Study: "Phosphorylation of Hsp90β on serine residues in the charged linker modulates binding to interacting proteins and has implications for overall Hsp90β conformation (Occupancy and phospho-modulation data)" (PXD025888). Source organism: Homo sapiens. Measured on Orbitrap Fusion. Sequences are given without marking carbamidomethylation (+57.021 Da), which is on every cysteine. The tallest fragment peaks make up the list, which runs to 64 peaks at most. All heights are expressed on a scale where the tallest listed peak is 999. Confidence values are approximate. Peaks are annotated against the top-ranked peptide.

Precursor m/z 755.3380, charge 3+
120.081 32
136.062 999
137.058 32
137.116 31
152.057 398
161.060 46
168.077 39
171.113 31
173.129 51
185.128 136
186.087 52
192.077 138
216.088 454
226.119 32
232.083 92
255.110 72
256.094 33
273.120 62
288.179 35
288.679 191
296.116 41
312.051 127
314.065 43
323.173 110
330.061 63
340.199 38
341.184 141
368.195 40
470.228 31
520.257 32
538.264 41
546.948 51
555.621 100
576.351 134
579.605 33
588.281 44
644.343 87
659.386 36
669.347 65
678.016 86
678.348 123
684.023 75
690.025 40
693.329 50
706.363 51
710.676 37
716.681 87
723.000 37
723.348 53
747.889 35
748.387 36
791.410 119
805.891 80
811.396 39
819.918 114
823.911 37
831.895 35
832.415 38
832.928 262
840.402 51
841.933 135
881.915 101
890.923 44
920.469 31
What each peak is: 185.128 [y1], 576.351 [y4], 288.679 [y4 2+], 693.329 [y11 2+], 805.891 [y13 2+], 186.087 [b2], 273.120 [b3], 659.386 [y5-H3PO4], 644.343 [y11-H3PO4 2+], 840.402 [y14-H3PO4 2+], 890.923 [y15-H3PO4 2+], 168.077 [b2-H2O], 255.110 [b3-H2O], 256.094 [b3-NH3], 368.195 [b4-H2O], 470.228 [b5-NH3]
Interpretation: QGSITS(+79.97)PQANEQSVT(+79.97)PQR(+10.01)R(+10.01)
Confidence in the match: leaning
Alternatives: QGSITS(+79.97)PQANEQS(+79.97)VTPQR(+10.01)R(+10.01) [doubtful]
The site of the modification is ambiguous.